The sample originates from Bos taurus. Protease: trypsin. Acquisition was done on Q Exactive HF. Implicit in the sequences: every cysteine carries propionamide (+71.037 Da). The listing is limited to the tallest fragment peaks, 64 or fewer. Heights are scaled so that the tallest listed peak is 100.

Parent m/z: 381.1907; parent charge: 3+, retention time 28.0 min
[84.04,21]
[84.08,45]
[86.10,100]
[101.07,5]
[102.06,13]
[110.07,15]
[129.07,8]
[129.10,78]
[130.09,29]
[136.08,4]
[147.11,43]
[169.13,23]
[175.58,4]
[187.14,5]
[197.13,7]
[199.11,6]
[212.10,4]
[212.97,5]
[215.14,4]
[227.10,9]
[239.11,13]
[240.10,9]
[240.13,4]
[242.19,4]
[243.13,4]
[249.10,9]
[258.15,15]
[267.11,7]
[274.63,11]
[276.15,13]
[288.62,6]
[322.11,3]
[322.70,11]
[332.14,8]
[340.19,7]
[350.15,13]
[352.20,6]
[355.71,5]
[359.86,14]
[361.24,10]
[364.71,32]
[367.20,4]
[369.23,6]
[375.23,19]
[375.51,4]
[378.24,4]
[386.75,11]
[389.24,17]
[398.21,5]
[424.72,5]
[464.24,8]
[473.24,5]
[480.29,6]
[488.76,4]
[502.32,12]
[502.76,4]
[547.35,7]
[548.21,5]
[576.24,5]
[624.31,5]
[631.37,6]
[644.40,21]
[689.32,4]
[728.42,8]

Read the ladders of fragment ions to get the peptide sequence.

Precursor record: m/z 381.1907 | charge 3+ | neutral mass 1140.550 Da.

y ladder from the C-terminus, baseline water + proton = 19.018:
y1 147.11: +128.09 = K
y2 276.15: +129.04 = E
y3 389.24: +113.09 = L/I
y4 502.32: +113.08 = L/I
y5 631.37: +129.05 = E
y6 728.42: +97.05 = P
From: last y ion; to: whole peptide (MH+); difference: 413.14 = residues left unassigned

Combined: [413.14]PELLEK. These steps give only the mass of each gap. Each L may be isoleucine.

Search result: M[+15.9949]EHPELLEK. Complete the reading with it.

M[+15.9949]EH weighs 413.137, for the gap of 413.14.
Calculated mass 1140.549 Da; observed 1140.550 Da.

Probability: 99%
Annotation: {"84.04": "imm(E-H2O)", "84.08": "imm(K-NH3)", "86.10": "imm(L/I)", "102.06": "imm(E)", "110.07": "imm(H)", "129.10": "y1-H2O", "130.09": "y1-NH3", "147.11": "y1", "258.15": "y2-H2O", "276.15": "y2", "340.19": "int PEL", "350.15": "b3-CH4SO", "355.71": "y6-H2O^2", "359.86": "precursor-CH4SO^3", "364.71": "y6^2", "375.51": "precursor-NH3^3", "389.24": "y3", "488.76": "y8-H2O^2", "502.32": "y4", "576.24": "b5-CH4SO", "631.37": "y5", "689.32": "b6-CH4SO", "728.42": "y6"}